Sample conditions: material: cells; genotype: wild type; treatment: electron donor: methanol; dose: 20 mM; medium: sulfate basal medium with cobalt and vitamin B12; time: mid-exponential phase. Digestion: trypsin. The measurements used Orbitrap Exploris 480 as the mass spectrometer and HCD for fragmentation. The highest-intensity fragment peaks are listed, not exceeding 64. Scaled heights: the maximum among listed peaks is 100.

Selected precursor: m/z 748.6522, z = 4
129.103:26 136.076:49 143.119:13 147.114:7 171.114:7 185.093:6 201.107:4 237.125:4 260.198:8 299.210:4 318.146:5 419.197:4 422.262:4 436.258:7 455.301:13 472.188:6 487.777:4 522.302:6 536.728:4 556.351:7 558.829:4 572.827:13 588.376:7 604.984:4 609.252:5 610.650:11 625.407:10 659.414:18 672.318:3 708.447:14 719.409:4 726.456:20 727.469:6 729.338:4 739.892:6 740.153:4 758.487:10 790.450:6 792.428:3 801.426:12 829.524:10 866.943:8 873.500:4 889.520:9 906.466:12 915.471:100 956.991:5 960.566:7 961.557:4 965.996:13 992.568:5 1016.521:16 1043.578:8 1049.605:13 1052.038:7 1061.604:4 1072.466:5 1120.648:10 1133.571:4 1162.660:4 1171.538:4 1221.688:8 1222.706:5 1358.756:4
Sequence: AVKGVGLTYATTPMGADHTAGYAVATNILK
Confidence: 0.99
Next best: none
Modified residues: none; Monoisotopic mass: 2990.5535 Da; Error: +8.7 ppm; Matched intensity: 81%; Order not fixed by the main ion series: A1-V2, G4-V5, G6-L7, G15-D17, G21-Y22, T26-I28
Labelled peaks: 147.11 y1+ | 260.20 y2+ | 588.38 y5+ | 659.41 y6+ | 758.49 y7+ | 829.52 y8+ | 1049.61 y10+ | 1120.65 y11+ | 1221.69 y12+ | 1358.76 y13+ | 801.43 y16++ | 866.94 y17++ | 915.47 y18++ | 610.65 y18+++ | 966.00 y19++ | 1016.52 y20++ | 1052.04 y21++ | 1133.57 y22++ | 171.11 b2+ | 299.21 b3+ | 455.30 b5+ | 625.41 b7+ | 726.46 b8+ | 889.52 b9+ | 960.57 b10+ | 1061.60 b11+ | 1162.66 b12+ | 129.10 y1-H2O+ | 792.43 y16-H2O++ | 906.47 y18-H2O++ | 956.99 y19-H2O++ | 708.45 b8-H2O+ | 436.26 b9-H2O++ | 522.30 b11-H2O++ | 572.83 b12-H2O++ | 143.12 a2+ | 472.19 int PMGAD | 609.25 int PMGADH | 136.08 immonium Y